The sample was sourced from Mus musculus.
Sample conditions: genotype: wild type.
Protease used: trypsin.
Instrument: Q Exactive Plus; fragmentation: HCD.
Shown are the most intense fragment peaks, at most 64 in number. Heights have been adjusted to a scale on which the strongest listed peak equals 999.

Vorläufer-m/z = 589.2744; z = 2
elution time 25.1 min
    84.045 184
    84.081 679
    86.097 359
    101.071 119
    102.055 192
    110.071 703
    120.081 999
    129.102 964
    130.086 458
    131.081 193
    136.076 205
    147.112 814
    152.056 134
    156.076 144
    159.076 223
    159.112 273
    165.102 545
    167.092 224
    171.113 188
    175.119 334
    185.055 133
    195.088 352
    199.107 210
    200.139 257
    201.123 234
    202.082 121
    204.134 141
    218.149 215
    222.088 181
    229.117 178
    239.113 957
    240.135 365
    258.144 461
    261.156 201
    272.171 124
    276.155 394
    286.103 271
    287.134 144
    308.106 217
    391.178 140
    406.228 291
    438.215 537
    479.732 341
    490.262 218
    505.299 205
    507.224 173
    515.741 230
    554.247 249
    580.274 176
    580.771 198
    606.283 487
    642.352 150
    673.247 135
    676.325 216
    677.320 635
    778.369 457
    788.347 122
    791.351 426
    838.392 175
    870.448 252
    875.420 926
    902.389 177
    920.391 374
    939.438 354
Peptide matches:
* FC(+57.02)NNHVSTAK	99%
Modifications: carbamidomethylation on C2 | Theoretical neutral mass: 1176.5346 Da | Matched intensity: 35% | Bonds covered: 7 of 9 | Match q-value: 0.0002 | From protein: Phospholipid-transporting ATPase IA (Atp8a1, P70704) | Residues: 49-58 | Taxon: Mus musculus | Residues whose order the peaks leave open: S7-T8
Peaks accounted for: 84.081 immonium K-NH3; 110.071 immonium H; 120.081 immonium F; 129.102 y1-H2O; 130.086 y1-NH3; 147.112 y1; 200.139 y2-H2O; 201.123 y2-NH3; 218.149 y2; 308.106 b2; 406.228 y4; 505.299 y5; 507.224 b9-H2O++; 515.741 y9++; 580.274 prec-H2O++; 580.771 prec-NH3++; 642.352 y6; 673.247 b5; 870.448 y8
Likely interfering peptide: DSTPTASESQR/2 at m/z 589.77, with 175.119 y1; 606.283 y5; 677.320 y6; 778.369 y7; 875.420 y8